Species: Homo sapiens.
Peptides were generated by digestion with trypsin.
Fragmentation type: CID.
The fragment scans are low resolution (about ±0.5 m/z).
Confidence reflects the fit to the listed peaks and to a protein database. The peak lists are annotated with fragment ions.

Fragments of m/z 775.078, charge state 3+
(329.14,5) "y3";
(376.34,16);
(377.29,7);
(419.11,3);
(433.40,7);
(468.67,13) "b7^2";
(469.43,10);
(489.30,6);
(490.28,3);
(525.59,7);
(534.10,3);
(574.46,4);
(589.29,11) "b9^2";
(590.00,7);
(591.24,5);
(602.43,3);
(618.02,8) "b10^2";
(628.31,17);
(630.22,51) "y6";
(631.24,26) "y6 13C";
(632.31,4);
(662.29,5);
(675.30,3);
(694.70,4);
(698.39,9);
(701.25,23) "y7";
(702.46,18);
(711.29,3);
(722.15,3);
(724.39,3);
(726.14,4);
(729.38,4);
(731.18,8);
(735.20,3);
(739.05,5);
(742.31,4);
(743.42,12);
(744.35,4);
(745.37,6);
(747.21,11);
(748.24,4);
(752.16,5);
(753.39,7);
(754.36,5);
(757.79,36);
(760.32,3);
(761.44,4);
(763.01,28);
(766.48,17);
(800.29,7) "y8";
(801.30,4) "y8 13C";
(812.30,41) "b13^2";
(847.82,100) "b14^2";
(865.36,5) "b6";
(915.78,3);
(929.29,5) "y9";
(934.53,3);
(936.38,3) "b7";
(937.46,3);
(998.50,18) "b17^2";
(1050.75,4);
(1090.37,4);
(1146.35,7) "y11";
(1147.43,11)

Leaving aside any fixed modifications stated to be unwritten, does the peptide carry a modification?
Yes. Mods: a TMT 6/10/11-plex tag on the N-terminus and carbamidomethylation on C11.

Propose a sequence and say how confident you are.
[TMT6plex]-THVNAIALQGC[Carbamidomethyl]EVAPGFGPR, very high